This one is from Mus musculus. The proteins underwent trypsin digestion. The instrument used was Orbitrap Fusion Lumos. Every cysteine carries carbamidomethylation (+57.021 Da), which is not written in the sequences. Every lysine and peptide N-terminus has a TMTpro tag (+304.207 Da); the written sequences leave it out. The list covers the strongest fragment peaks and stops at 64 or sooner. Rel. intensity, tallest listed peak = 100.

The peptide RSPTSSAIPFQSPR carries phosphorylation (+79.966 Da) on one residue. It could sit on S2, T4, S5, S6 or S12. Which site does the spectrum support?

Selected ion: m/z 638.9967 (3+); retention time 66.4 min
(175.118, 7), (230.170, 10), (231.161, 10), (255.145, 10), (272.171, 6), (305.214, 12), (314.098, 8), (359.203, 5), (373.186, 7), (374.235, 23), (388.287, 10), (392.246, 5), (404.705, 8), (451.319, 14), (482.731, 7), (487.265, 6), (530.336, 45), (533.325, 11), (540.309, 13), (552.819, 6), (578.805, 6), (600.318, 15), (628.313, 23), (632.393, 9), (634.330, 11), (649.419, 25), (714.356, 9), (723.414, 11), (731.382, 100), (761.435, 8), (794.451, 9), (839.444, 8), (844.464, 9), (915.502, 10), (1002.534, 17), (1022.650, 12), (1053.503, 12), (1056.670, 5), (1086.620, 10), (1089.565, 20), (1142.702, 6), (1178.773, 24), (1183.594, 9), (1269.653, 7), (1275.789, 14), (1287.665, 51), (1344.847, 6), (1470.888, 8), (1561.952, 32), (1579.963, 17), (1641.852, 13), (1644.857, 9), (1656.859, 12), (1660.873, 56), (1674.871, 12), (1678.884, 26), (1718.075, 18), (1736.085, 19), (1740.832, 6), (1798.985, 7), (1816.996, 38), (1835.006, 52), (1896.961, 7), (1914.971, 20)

Take b2 at 628.313 and y12 at 1287.665: this evidence fits S2 and not T4. S2 accounts for b2 at 628.313, y10 at 1089.565 and y12 at 1287.665, which S5 cannot do. For b2 at 628.313, y10 at 1089.565 and y12 at 1287.665, S2 gives a match and placement on S6 gives none. Modification site S2, peptide RS(ph)PTSSAIPFQSPR.

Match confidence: 99%
What each peak is:
175.118  y1
272.171  y2
359.203  y3
487.265  y4
634.330  y5
731.382  y6
844.464  y7
915.502  y8
1002.534  y9
1089.565  y10
1287.665  y12
231.161  b1^2
628.313  b2
255.145  y2-NH3
714.356  y6-NH3
1269.653  y12-H2O
530.336  b2-H3PO4
404.705  b4-H2O^2
1053.503  b7-H2O
1086.620  b8-H3PO4
600.318  a2
1914.971  precursor
373.186  internal PFQ
305.214  intact tag